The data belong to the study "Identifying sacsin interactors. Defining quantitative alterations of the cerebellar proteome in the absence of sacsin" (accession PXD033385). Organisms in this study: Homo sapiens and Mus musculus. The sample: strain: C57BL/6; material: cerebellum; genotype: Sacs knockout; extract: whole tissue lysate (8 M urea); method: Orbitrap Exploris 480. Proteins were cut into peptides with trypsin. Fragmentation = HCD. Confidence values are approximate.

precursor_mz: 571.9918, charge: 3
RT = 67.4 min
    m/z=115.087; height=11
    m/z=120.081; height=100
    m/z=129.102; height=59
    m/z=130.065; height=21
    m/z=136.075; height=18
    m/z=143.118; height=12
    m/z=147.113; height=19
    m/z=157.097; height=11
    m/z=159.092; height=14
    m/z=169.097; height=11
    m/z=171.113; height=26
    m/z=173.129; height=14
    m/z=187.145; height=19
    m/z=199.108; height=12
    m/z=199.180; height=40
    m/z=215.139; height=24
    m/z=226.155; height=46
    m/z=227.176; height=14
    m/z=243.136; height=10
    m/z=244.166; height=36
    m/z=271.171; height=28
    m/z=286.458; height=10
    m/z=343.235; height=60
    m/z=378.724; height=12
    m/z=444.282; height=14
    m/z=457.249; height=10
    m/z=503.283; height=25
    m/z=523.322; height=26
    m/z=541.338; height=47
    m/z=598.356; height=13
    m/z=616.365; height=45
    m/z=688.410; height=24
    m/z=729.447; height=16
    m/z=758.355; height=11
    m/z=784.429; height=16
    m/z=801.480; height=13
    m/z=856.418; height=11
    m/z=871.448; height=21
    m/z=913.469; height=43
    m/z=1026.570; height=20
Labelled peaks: 343.235 -> y3+ | 444.282 -> y4+ | 688.410 -> y6+ | 801.480 -> y7+ | 171.113 -> b2+ | 541.338 -> b5+ | 271.171 -> b5++ | 598.356 -> b6+ | 784.429 -> b7+ | 913.469 -> b8+ | 457.249 -> b8++ | 1026.570 -> b9+ | 523.322 -> b5-H2O+ | 143.118 -> a2+ | 199.108 -> int PT | 215.139 -> int LE-CO | 226.155 -> int PK | 243.136 -> int LE | 120.081 -> imm(F) | 159.092 -> imm(W)
Candidate peptides:
1) IGKLEGWELFPTPKV (99%)
Theoretical neutral mass: 1712.9501 Da
Bonds covered: 8 of 14
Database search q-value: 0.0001
Taxon: Mus musculus
Observed mass: 1712.954 Da
Order not shown by the fragments: I1-G2, K3-E5, F10-P11, P13-V15